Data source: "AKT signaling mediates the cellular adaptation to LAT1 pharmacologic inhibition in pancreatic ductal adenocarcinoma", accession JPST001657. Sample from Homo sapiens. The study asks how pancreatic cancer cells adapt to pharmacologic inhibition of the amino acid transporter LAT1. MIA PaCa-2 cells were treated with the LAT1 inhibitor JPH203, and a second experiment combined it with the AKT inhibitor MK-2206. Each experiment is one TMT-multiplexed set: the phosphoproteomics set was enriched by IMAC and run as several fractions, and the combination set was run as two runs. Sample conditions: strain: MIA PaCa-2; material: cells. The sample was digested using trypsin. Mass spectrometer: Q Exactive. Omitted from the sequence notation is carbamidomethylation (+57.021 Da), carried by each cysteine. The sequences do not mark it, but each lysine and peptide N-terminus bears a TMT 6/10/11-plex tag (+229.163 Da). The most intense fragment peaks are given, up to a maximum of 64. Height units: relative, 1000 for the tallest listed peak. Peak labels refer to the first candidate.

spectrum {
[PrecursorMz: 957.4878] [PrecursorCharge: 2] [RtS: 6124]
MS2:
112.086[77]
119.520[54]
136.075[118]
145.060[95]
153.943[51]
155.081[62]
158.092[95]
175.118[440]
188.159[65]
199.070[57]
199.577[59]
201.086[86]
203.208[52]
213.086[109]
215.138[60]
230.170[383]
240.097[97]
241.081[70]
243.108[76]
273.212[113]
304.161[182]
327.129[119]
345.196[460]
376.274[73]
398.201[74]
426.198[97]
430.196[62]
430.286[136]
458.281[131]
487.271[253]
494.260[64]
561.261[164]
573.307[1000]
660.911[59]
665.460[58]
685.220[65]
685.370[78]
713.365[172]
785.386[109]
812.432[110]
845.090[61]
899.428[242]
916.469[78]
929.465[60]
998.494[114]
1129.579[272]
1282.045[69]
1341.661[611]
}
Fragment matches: 175.118: y1 +R; 304.161: y2 +E; 561.261: y4 +QE; 916.469: y7 +IIE; 1129.579: y9 +NV; 1341.661: y11 +PN(deam); 345.196: b1 +D; 458.281: b2 +L; 573.307: b3 +D; 785.386: b5 +PN(deam); 899.428: b6 +N; 998.494: b7 +V; 158.092: y1-NH3; 430.286: a2; 213.086: int(DP); 327.129: int(PN(deam)N); 426.198: int(PN(deam)NV); 112.086: immonium R-NH3; 230.170: tag ion
Putative peptide: DLDPN(deam)NVIIEQEER
Assignment confidence: 98%
Mods: deamidation on N5
Chemical formula: C78[13C]4H133N20[15N]O31
Calculated mass: 1912.9581 Da
Precursor error: +1.5 ppm
Intensity explained: 67%
Backbone bonds with an ion: 9 of 13
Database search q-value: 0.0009
Organism: Homo sapiens
Order not shown by the fragments: P4-N5, I8-E10, Q11-E12